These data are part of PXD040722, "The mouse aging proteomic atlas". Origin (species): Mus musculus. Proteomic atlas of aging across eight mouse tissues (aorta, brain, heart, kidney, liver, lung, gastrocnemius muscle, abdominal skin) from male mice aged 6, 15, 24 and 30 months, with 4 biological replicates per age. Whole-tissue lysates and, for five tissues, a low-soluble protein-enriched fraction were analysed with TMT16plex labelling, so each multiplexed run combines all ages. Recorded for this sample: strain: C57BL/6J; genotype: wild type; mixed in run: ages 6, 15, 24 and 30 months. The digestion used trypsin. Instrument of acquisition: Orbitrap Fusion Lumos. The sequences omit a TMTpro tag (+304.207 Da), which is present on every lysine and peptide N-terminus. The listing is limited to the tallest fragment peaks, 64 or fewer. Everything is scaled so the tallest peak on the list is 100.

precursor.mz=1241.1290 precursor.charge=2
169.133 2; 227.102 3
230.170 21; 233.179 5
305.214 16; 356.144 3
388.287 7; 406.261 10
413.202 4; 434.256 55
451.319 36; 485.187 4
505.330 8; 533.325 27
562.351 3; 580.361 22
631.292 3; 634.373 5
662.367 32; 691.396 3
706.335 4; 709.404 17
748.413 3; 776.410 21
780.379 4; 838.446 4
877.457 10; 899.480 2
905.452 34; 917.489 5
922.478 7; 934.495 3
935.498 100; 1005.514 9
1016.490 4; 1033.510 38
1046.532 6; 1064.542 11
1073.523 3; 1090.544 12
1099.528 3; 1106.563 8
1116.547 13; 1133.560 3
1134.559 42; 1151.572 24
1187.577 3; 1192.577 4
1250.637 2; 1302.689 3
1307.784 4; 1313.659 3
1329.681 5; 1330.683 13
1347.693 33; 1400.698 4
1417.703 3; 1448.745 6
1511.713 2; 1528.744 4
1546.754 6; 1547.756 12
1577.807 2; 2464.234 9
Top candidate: EVENEQTPVSEPEEEK
Assignment confidence: confident, 99%
Other contenders: n/a
Calculated monoisotopic mass: 2480.2415 Da
Precursor mass error: +0.8 ppm
Intensity explained: 85%
Protein: Band 4.1-like protein 2 (Epb41l2, O70318)
Observed mass: 2480.243 Da
Residues the ladder does not order: none
Ion assignments: 227.102 is EP internal, 305.214 is intact tag, 356.144 is EPE internal, 406.261 is a1, 413.202 is PVSE internal, 434.256 is b1, 451.319 is y1, 485.187 is EPEE internal, 505.330 is a2, 533.325 is b2, 562.351 is y2-18, 580.361 is y2, 634.373 is a3, 662.367 is b3, 691.396 is y3-18, 709.404 is y3, 748.413 is a4, 776.410 is b4, 838.446 is y4, 877.457 is a5, 905.452 is b5, 917.489 is y5-18, 935.498 is y5, 1005.514 is a6, 1016.490 is b6-17, 1033.510 is b6, 1046.532 is y6-18, 1064.542 is y6, 1106.563 is a7, 1116.547 is b7-18, 1133.560 is y7-18, 1134.559 is b7, 1151.572 is y7, 1250.637 is y8, 1302.689 is a9, 1313.659 is b9-17, 1329.681 is y9-18, 1330.683 is b9, 1347.693 is y9, 1417.703 is b10, 1448.745 is y10, 1528.744 is b11-18, 1546.754 is b11